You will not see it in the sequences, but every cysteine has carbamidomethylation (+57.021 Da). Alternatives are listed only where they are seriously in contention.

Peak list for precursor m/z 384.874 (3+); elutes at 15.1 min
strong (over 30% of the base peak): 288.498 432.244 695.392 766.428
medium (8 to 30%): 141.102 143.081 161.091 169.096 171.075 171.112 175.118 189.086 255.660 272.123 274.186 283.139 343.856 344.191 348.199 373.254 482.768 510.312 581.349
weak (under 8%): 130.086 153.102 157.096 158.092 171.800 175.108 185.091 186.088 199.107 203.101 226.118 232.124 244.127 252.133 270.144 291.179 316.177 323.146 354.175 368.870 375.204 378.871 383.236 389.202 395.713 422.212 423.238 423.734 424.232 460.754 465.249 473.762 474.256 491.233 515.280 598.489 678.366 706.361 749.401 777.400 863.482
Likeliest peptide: STTPANAHVVR (confidence 0.99)
Mods: none
Molecular formula: C48H81N17O16
Intensity explained: 83%
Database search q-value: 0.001
Cleavage: one end was not made by the enzyme
Residues whose order the peaks leave open: S1-T2
Peak labels: 141.102 [internal PA-CO], 158.092 [y(1)-NH3], 161.091 [a(2)], 169.096 [internal PA], 171.075 [b(2)-H2O], 171.112 [internal TP-CO], 175.108 [internal TT-CO], 175.118 [y(1)], 185.091 [internal TT-H2O], 186.088 [internal AN], 189.086 [b(2)], 199.107 [internal TP], 203.101 [internal TT], 252.133 [internal TPA-H2O], 255.660 [y(4)++], 270.144 [internal TPA], 272.123 [b(3)-H2O], 274.186 [y(2)], 283.139 [internal PAN], 288.498 [y(8)+++], 291.179 [y(5)++], 323.146 [internal NAH], 348.199 [y(6)++], 354.175 [internal PANA], 373.254 [y(3)], 375.204 [y(7)-NH3++], 378.871 [precursor-H2O+++], 422.212 [internal NAHV], 423.734 [y(8)-NH3++], 424.232 [y(8)-NH3++ iso1], 432.244 [y(8)++], 473.762 [y(9)-H2O++], 474.256 [y(9)-NH3++], 482.768 [y(9)++], 491.233 [internal PANAH], 510.312 [y(4)], 581.349 [y(5)], 678.366 [y(6)-NH3], 695.392 [y(6)], 749.401 [y(7)-NH3], 766.428 [y(7)], 863.482 [y(8)]

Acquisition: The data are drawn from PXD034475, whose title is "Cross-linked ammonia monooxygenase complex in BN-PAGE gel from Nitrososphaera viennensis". Derived from Nitrososphaera viennensis EN76. Conditions of this sample: strain: EN76; material: membrane protein complex (ammonia monooxygenase band); treatment: DSSO cross-linking; medium: freshwater medium with ammonium chloride and pyruvate, continuous culture; extract: DDM membrane extract, BN-PAGE band 7. Proteolytic enzyme: trypsin. Which instrument and fragmentation? Q Exactive HF and HCD.